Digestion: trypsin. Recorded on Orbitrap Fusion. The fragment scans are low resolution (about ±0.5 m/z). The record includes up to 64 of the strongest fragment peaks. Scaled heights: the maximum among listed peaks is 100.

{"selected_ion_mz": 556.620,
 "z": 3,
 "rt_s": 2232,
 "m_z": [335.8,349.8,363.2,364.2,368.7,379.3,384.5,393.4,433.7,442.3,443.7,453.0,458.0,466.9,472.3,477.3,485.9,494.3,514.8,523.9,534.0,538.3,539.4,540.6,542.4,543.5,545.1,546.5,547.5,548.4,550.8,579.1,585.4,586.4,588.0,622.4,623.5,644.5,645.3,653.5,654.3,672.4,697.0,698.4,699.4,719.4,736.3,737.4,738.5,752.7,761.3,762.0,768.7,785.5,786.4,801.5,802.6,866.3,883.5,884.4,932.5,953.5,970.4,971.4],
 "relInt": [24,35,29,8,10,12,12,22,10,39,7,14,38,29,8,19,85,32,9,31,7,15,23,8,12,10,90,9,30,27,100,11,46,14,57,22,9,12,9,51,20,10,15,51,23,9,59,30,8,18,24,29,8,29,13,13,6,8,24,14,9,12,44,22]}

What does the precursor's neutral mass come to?
1666.838 Da; that is (m/z − 1.00728) times 3.

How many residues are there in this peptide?
The peptide is 14 residues long.

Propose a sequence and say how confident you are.
LRSDILSFNQMSEK 0.99

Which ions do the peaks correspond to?
b6(2+) 349.8
y3 363.2
y3 iso1 364.2
y6(2+) 368.7
b7(2+) 393.4
y7(2+) 442.3
b8-H2O(2+) 458.0
b8(2+) 466.9
b4 472.3
y8(2+) 485.9
y4 494.3
b9(2+) 523.9
y9(2+) 542.4
precursor-H2O(3+) 550.8
b5 585.4
b5 iso1 586.4
b10(2+) 588.0
y5 622.4
y5 iso1 623.5
b11-H2O(2+) 644.5
b11(2+) 653.5
b12(2+) 697.0
b6 698.4
b6 iso1 699.4
y6 736.3
y6 iso1 737.4
b7 785.5
b7 iso1 786.4
y7 883.5
y7 iso1 884.4
b8 932.5
y8-NH3 953.5
y8 970.4
y8 iso1 971.4

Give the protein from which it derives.
MACPF domain-containing protein NSL1 (NSL1, Q9SGN6), residues 82 to 95 (shared; other genes: 1).

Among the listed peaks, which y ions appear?
y3, y4, y5, y6, y7, y8 and y9.

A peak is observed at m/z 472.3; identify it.
Ion b4 is the peak at m/z 472.3: the first 4 residues (LRSD), charge 1+.

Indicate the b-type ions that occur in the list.
b4, b5, b6, b7, b8, b9, b10, b11 and b12.